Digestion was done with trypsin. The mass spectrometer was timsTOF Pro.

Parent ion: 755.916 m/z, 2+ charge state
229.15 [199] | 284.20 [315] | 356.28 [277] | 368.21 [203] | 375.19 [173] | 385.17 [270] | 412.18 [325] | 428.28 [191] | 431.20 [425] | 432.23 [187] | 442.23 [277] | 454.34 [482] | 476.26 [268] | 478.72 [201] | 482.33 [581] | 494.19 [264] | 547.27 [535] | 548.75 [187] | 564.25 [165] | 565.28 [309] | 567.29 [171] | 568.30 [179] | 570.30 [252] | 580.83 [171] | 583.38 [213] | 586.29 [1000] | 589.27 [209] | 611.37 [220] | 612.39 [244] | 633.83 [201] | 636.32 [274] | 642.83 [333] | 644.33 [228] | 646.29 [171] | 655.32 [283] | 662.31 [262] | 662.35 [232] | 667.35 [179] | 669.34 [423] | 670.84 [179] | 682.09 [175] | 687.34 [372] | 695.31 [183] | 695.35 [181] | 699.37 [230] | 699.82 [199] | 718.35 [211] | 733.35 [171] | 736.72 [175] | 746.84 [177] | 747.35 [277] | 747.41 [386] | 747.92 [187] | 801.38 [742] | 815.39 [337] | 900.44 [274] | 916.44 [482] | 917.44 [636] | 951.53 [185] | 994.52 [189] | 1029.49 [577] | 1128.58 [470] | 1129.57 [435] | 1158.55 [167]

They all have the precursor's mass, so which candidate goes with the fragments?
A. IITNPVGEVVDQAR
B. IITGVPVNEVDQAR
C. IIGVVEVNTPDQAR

The answer is IIGVVEVNTPDQAR, option C.

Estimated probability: 99%
Fragment matches: 284.20 [b3] | 412.18 [int(PDQA)] | 442.23 [int(VEVN)] | 454.34 [a5] | 482.33 [b5] | 586.29 [y5] | 611.37 [b6] | 633.83 [y12-H2O++] | 642.83 [y12++] | 669.34 [y6-H2O] | 687.34 [y6] | 699.37 [y13++] | 747.41 [prec-NH3++] | 801.38 [y7] | 900.44 [y8] | 1029.49 [y9] | 1128.58 [y10]